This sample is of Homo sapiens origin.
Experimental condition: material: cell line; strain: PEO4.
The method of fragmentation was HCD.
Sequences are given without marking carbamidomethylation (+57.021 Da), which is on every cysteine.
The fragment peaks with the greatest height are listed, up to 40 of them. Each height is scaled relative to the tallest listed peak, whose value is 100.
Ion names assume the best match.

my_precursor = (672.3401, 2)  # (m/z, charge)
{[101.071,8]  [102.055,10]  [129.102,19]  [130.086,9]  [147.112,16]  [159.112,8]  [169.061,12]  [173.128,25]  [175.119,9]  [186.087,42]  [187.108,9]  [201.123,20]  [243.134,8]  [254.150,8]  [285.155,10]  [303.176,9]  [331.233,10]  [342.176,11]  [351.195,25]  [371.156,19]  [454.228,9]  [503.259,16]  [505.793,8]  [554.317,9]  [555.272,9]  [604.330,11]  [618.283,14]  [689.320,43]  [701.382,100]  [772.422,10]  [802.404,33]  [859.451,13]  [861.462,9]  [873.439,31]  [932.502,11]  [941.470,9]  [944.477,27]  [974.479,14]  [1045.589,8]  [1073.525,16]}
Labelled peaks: y1 147.11; y3 331.23; y6 604.33; y7 701.38; y7++ 351.20; y8 772.42; y9 859.45; y10 974.48; y1-H2O 129.10; y1-NH3 130.09; y2-NH3 201.12; a2 243.13; int(DSAP) 371.16; immonium E 102.06
Ranked matches:
1) (ac)-VEVDSAPGTDLAK 0.90
Modifications: acetylation on the N-terminus | Error: +3.0 ppm | Explained intensity: 42% | Bonds covered: 7 of 12 | From protein: Keratin, type I cytoskeletal 19 (KRT19, P08727) | Position in protein: 235-247 | Observed mass: 1342.666 Da | Residues whose order the peaks leave open: V1-V3, G8-D10, L11-A12